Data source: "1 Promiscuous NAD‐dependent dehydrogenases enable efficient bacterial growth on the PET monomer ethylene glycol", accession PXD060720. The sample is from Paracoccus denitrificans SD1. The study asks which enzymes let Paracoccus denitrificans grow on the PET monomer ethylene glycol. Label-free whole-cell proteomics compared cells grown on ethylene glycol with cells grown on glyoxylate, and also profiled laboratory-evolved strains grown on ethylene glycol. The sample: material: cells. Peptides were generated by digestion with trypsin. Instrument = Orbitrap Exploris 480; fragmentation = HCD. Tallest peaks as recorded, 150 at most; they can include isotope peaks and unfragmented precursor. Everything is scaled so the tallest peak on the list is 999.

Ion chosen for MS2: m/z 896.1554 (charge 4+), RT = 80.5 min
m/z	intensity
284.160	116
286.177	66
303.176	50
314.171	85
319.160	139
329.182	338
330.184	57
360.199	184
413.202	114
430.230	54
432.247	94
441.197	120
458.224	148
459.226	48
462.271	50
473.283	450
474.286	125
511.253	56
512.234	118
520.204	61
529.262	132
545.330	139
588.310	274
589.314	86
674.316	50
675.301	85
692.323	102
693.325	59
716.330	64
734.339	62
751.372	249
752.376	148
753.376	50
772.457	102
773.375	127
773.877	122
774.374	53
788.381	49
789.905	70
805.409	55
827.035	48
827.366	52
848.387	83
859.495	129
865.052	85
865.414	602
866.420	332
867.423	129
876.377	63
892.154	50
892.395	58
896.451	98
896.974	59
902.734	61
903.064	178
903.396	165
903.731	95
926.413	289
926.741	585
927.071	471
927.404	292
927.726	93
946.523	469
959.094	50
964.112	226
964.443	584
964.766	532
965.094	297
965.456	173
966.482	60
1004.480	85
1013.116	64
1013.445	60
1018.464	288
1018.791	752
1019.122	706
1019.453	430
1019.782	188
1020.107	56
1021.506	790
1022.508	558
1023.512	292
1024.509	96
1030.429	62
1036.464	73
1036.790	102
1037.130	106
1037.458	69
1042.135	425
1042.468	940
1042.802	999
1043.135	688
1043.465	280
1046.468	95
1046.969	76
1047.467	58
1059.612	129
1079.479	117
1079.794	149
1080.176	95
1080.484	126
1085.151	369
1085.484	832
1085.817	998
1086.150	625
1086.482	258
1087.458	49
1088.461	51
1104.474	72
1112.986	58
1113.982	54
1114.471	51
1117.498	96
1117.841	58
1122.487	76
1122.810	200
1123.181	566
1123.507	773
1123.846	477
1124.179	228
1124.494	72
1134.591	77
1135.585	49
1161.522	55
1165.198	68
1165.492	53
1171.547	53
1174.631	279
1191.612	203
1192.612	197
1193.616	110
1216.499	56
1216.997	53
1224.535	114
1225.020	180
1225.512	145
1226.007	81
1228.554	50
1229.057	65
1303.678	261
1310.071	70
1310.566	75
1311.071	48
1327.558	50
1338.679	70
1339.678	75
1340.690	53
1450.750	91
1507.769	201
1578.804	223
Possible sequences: {"TNLEAYIANNDRDSNETDNAFGIGVNYDLGGAR plus a sodium ion in place of a proton (+21.982 Da), site not determined": "high, 90%"}
Protein: Outer membrane porin (Pden_2763, A1B5Q3)
Residues: 318-350
Labelled peaks: 303.176 (y3); 360.199 (y4); 473.283 (y5); 588.310 (y6); 751.372 (y7); 865.414 (y8); 1021.506 (y10); 511.253 (y10++); 1134.591 (y11); 1191.612 (y12); 1338.679 (y13); 1046.468 (y20++); 902.734 (y25+++); 926.413 (y26+++); 964.112 (y27+++); 1018.464 (y28+++); 1042.135 (y29+++); 1085.151 (y30+++); 329.182 (b3); 458.224 (b4); 529.262 (b5); 692.323 (b6); 805.409 (b7); 848.387 (y8-NH3); 1004.480 (y10-NH3); 441.197 (b4-NH3); 512.234 (b5-NH3); 674.316 (b6-H2O); 675.301 (b6-NH3); 788.381 (b7-NH3); 430.230 (a4); 314.171 (int LEA); 330.184 (b3 M+1); 459.226 (b4 M+1); 474.286 (y5 M+1); 589.314 (y6 M+1); 693.325 (b6 M+1); 752.376 (y7 M+1); 753.376 (y7 M+2); 866.420 (y8 M+1); 867.423 (y8 M+2); 903.064 (y25+++ M+1); 903.396 (y25+++ M+2); 903.731 (y25+++ M+3); 926.741 (y26+++ M+1); 927.071 (y26+++ M+2); 927.404 (y26+++ M+3); 964.443 (y27+++ M+1); 1018.791 (y28+++ M+1); 1019.122 (y28+++ M+2); 1019.453 (y28+++ M+3); 1022.508 (y10 M+1); 1023.512 (y10 M+2); 1024.509 (y10 M+3); 1042.468 (y29+++ M+1); 1042.802 (y29+++ M+2); 1043.135 (y29+++ M+3); 1046.969 (y20++ M+1); 1047.467 (y20++ M+2); 1085.484 (y30+++ M+1); 1085.817 (y30+++ M+2); 1086.150 (y30+++ M+3); 1135.585 (y11 M+1); 1192.612 (y12 M+1); 1193.616 (y12 M+2); 1339.678 (y13 M+1); 1340.690 (y13 M+2)